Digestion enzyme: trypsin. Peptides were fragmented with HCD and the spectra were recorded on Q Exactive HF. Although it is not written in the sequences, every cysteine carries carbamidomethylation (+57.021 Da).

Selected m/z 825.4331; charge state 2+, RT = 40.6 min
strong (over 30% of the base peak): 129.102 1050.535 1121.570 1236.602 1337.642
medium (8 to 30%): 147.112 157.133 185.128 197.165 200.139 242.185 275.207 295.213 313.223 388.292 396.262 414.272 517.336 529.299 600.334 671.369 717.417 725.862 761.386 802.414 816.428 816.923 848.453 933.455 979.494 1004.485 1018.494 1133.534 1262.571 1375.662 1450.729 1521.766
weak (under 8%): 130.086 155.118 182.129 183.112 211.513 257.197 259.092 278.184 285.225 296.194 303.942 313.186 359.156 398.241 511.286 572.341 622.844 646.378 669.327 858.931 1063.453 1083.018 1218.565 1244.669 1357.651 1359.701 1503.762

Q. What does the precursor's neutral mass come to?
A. The calculation (m/z − 1.00728) × 2 returns 1648.852 Da.

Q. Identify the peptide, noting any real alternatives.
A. KAITDAAMMAEELKK
Confidence in the match: 99%

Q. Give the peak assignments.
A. 147.112 y1 | 275.207 y2 | 388.292 y3 | 517.336 y4 | 646.378 y5 | 717.417 y6 | 848.453 y7 | 979.494 y8 | 1050.535 y9 | 1121.570 y10 | 1236.602 y11 | 1337.642 y12 | 669.327 y12^2 | 1450.729 y13 | 725.862 y13^2 | 1521.766 y14 | 761.386 y14^2 | 200.139 b2 | 313.223 b3 | 414.272 b4 | 529.299 b5 | 600.334 b6 | 671.369 b7 | 802.414 b8 | 933.455 b9 | 1004.485 b10 | 1133.534 b11 | 1262.571 b12 | 1375.662 b13 | 1503.762 b14 | 129.102 y1-H2O | 130.086 y1-NH3 | 257.197 y2-H2O | 182.129 b2-H2O | 183.112 b2-NH3 | 295.213 b3-H2O | 296.194 b3-NH3 | 396.262 b4-H2O | 511.286 b5-H2O | 1357.651 b13-H2O | 285.225 a3 | 572.341 a6 | 816.428 precursor-H2O^2 | 816.923 precursor-NH3^2 | 157.133 int AI-CO | 185.128 int AI | 242.185 int LK | 259.092 int EE | 359.156 int TDAA

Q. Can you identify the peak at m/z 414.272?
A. The signal at m/z 414.272 corresponds to b4, namely the first 4 residues (KAIT), charge 1+.

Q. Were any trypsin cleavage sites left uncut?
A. 2 altogether: after K1 and K14.